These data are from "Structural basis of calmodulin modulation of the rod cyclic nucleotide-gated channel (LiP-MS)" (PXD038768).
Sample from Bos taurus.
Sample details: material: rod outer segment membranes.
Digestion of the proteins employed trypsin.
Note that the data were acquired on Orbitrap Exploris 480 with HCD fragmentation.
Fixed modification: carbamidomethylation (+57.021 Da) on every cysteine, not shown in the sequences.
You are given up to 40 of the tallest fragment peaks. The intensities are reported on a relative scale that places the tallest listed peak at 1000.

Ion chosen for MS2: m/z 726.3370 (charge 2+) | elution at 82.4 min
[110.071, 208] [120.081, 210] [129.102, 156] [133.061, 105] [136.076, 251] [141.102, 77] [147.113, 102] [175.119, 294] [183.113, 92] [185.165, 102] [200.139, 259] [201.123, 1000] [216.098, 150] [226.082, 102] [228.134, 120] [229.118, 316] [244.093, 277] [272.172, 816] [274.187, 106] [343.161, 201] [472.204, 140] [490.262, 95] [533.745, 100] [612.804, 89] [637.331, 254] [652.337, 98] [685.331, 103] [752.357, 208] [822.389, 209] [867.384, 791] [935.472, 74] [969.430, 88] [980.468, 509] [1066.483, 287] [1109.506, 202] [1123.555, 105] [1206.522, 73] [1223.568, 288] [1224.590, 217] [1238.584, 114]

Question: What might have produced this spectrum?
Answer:
#1 DINEIDDFSEVR (confident)

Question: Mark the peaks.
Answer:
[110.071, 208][none] [120.081, 210][immonium F] [129.102, 156][none] [133.061, 105][none] [136.076, 251][none] [141.102, 77][none] [147.113, 102][none] [175.119, 294][y1] [183.113, 92][none] [185.165, 102][none] [200.139, 259][int(IN-CO)] [201.123, 1000][a2] [216.098, 150][int(NE-CO)] [226.082, 102][int(NE-H2O)] [228.134, 120][int(IN)] [229.118, 316][b2] [244.093, 277][int(NE)] [272.172, 816][none] [274.187, 106][y2] [343.161, 201][b3] [472.204, 140][b4] [490.262, 95][y4] [533.745, 100][none] [612.804, 89][none] [637.331, 254][y5] [652.337, 98][none] [685.331, 103][none] [752.357, 208][y6] [822.389, 209][none] [867.384, 791][y7] [935.472, 74][none] [969.430, 88][none] [980.468, 509][y8] [1066.483, 287][none] [1109.506, 202][y9] [1123.555, 105][none] [1206.522, 73][y10-NH3] [1223.568, 288][none] [1224.590, 217][none] [1238.584, 114][none]

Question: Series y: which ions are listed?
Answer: y1, y2, y4, y5, y6, y7, y8 and y9.